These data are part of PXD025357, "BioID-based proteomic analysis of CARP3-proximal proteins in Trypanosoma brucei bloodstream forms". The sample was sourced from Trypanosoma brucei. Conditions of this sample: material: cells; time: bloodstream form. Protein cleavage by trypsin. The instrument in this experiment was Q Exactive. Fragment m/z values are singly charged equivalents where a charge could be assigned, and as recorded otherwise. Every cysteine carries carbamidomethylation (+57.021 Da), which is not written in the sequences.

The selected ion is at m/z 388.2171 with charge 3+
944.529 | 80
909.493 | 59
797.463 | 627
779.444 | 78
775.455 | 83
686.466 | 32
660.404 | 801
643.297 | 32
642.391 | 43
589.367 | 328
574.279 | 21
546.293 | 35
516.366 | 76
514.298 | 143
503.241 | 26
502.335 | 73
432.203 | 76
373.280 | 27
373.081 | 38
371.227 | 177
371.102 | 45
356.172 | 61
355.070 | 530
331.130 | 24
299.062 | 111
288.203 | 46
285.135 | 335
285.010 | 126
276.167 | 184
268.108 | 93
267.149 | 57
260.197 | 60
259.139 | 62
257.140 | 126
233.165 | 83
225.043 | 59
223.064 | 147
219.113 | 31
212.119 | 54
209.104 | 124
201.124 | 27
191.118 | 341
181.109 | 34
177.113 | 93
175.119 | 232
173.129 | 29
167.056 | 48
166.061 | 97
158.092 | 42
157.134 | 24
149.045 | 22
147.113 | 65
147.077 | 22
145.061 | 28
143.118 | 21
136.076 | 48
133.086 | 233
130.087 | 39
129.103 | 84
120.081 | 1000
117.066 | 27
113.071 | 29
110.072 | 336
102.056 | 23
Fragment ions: 110.072 immonium H; 120.081 immonium F; 158.092 y1-NH3; 173.129 internal SI-CO; 175.119 y1; 181.109 internal HA-CO; 191.118 a2; 201.124 internal SI; 209.104 internal HA; 219.113 b2; 257.140 internal FH-CO; 259.139 y2-NH3; 276.167 y2; 285.135 internal FH; 356.172 internal FHA; 432.203 internal FFH; 502.335 y4; 503.241 b4; 574.279 b5; 589.367 y5; 642.391 y6-H2O; 643.297 b6-H2O; 660.404 y6; 797.463 y7; 944.529 y8
Peptide: AFFHASIITR
Reliability: 0.99
Mods: none
Chemical formula: C55H83N15O13
Precursor mass error: -0.0 ppm
Intensity explained: 62%
Bond coverage: 7 of 9
From protein: Paraflagellar rod component (25N14.185, Q586J7)
Protein positions: 89-98
Taxon: Trypanosoma brucei
Precursor neutral mass: 1161.629 Da